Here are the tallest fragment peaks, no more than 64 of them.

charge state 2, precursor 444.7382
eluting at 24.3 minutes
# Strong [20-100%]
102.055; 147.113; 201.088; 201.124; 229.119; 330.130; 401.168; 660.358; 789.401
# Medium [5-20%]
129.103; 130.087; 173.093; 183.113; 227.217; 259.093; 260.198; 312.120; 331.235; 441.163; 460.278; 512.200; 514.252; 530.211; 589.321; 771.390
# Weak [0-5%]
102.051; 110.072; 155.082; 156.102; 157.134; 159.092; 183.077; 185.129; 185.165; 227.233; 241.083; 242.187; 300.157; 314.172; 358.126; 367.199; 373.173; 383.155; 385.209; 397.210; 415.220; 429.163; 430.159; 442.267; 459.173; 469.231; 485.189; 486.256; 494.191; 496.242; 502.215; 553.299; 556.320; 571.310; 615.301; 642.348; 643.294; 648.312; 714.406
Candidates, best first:
* VEAEEAIK, very high, 99%
Molecular formula: C38H65N9O15
Calculated monoisotopic mass: 887.4600 Da
Precursor mass error: +2.1 ppm
Bonds covered: 7 of 7
Protein: ELAV-like protein (elavl2, A0A2R8S0A2)
Residues: 206-213
Protein's organism: Danio rerio
Residues the ladder does not order: none
Assignments: a2 201.124; y6 660.358; y7 789.401; b2 229.119; int AEEA 401.168; int EAE 330.130; int EA 201.088; E immonium 102.055; y1 147.113; y3 331.235; y2 260.198; y4 460.278; y7-H2O 771.390; y5 589.321; y1-H2O 129.103; int EAE-H2O 312.120; y1-NH3 130.087; int EA-CO 173.093; int EE 259.093; int EAEE 459.173; y5-H2O 571.310; int EA-H2O 183.077; y4-H2O 442.267; int AI-CO 157.134; int AI 185.129; b3 300.157; int EAI 314.172; int EE-H2O 241.083; y2-H2O 242.187; y6-H2O 642.348

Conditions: organism=Danio rerio. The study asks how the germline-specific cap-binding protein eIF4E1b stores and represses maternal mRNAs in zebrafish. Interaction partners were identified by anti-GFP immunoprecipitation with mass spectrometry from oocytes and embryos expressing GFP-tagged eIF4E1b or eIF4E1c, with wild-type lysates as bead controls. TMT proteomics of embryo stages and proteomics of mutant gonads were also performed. The sample was digested using trypsin. The experiment used HCD for fragmentation.